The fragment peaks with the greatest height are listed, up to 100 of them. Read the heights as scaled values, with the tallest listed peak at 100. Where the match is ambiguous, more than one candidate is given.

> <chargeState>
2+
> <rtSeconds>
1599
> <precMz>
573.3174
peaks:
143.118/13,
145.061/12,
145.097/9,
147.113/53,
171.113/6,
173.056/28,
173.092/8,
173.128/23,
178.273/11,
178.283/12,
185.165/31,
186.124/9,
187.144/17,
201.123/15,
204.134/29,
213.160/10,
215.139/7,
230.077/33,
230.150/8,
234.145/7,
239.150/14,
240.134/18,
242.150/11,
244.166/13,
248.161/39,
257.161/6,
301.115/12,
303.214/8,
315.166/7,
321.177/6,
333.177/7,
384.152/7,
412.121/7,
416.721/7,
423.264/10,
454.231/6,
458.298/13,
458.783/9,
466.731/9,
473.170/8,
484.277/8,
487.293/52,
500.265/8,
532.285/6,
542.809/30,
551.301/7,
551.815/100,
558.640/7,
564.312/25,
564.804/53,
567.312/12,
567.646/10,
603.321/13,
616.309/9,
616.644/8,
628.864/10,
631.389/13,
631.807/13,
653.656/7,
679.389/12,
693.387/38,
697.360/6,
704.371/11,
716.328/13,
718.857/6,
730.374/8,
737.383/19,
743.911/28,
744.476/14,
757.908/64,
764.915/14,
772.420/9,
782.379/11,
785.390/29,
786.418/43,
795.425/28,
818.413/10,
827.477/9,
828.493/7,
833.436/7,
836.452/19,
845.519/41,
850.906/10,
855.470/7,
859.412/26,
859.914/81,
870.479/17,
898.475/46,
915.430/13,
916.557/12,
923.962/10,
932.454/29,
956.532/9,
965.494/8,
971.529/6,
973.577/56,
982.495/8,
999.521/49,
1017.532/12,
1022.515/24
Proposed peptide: [Carbamyl]-EGATIRNITK
Conf.: 0.90
Molecular formula: C47H84N16O17
Precursor mass error: +0.2 ppm
Bond coverage: 8 of 9
Peak labels: 147.113 -> y1; 248.161 -> y2; 631.389 -> y5; 744.476 -> y6; 845.519 -> y7; 423.264 -> y7++; 916.557 -> y8; 458.783 -> y8++; 973.577 -> y9; 487.293 -> y9++; 173.056 -> b1; 230.077 -> b2; 301.115 -> b3; 785.390 -> b7; 898.475 -> b8; 999.521 -> b9; 500.265 -> b9++; 230.150 -> y2-H2O; 828.493 -> y7-NH3; 384.152 -> b4-H2O; 982.495 -> b9-NH3; 145.061 -> a1; 870.479 -> a8; 971.529 -> a9; 564.312 -> p-H2O++; 564.804 -> p-NH3++

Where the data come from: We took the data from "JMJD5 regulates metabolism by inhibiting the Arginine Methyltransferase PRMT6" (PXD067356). The study's record names Homo sapiens and Mus musculus. Experimental condition: genotype: JMJD5 catalytically dead mutant. Proteins were cut into peptides with trypsin. Acquired on Orbitrap Fusion Lumos with HCD.